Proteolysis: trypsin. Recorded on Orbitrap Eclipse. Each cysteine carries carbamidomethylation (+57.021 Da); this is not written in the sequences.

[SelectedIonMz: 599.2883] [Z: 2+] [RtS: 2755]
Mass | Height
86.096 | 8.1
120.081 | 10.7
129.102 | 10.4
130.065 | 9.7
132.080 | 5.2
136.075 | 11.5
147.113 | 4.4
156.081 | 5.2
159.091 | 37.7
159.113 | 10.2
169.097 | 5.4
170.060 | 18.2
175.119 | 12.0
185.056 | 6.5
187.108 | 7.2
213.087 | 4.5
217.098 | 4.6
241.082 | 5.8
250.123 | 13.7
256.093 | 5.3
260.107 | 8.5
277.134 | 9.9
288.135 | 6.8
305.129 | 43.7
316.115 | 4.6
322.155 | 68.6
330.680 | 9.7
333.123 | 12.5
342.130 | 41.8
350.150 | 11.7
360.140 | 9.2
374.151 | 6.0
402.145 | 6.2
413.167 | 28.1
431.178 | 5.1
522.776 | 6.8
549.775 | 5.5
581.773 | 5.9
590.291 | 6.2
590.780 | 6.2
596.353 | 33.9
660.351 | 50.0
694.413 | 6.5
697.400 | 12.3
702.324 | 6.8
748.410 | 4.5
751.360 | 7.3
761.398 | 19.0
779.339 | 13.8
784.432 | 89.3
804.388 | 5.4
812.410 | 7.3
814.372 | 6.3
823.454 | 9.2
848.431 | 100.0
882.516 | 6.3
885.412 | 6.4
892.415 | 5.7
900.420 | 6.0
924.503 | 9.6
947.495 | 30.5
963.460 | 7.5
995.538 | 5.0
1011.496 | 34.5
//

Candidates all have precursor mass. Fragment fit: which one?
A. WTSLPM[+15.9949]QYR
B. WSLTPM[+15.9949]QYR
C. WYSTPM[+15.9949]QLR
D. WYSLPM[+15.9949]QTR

WYSTPM[+15.9949]QLR, choice C. Count the b and y ions that match: 3 for A, 2 for B, 7 for C and 5 for D.

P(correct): 99%
Peak labels: 86.096 [imm L/I]; 136.075 [imm Y]; 159.091 [imm W]; 175.119 [y1]; 322.155 [a2]; 330.680 [y5^2]; 350.150 [b2]; 590.291 [p-H2O^2]; 590.780 [p-NH3^2]; 596.353 [y5-CH4SO]; 660.351 [y5]; 697.400 [y6-CH4SO]; 761.398 [y6]; 784.432 [y7-CH4SO]; 848.431 [y7]; 947.495 [y8-CH4SO]; 1011.496 [y8]